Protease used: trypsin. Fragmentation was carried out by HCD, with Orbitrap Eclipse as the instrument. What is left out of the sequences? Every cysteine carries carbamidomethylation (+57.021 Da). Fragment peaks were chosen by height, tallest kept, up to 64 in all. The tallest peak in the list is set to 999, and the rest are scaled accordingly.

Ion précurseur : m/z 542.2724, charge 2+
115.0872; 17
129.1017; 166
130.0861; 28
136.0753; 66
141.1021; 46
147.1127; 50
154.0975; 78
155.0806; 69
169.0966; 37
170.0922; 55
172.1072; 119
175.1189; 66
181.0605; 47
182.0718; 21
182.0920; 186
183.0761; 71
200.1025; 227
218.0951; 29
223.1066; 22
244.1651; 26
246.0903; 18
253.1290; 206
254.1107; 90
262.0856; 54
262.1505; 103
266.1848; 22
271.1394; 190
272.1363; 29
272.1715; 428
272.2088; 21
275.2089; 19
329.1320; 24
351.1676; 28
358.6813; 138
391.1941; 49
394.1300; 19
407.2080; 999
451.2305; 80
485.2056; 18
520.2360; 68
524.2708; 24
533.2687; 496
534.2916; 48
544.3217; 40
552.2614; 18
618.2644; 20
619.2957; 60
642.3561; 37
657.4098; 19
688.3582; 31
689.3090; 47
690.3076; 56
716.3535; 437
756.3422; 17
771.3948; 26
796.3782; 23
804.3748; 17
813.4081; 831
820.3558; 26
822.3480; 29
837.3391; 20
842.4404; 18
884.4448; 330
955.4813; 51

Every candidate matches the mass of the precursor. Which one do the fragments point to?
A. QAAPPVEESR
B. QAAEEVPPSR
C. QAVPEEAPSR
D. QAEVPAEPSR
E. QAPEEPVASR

A, which is QAAPPVEESR. b and y ions matched: 12 for A, 8 for B, 5 for C, 5 for D and 5 for E.

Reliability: 99%
Identified fragments:
int. AP-28	141.1021
int. AP	169.0966
a2	172.1072
y1	175.1189
b2-18	182.0920
b2-17	183.0761
b2	200.1025
b3-18	253.1290
b3-17	254.1107
y2	262.1505
b3	271.1394
b4-17	351.1676
y6(2+)	358.6813
y3	391.1941
y7(2+)	407.2080
y4	520.2360
precursor-18(2+)	533.2687
int. PPVEE	552.2614
y6	716.3535
y7-17	796.3782
y7	813.4081
y8	884.4448
y9	955.4813